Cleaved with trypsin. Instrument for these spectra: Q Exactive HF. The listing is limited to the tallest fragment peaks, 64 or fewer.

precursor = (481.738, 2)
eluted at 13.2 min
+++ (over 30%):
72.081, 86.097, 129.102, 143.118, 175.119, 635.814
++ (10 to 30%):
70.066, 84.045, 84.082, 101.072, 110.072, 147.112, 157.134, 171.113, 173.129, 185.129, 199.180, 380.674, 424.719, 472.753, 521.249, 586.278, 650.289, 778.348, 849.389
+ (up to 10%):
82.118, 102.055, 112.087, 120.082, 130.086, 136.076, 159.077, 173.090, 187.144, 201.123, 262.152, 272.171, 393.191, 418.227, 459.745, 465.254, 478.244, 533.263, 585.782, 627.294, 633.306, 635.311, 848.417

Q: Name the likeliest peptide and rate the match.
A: IAQEQMSR, 0.99

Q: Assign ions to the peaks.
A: 86.097 = immonium L/I; 175.119 = y1; 101.072 = immonium Q; 380.674 = y6-H2O++; 650.289 = y5; 778.348 = y6; 185.129 = b2; 849.389 = y7; 157.134 = a2; 521.249 = y4; 84.045 = immonium E-H2O; 102.055 = immonium E; 112.087 = immonium R-NH3; 393.191 = y3; 262.152 = y2

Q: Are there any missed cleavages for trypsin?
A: No site was missed.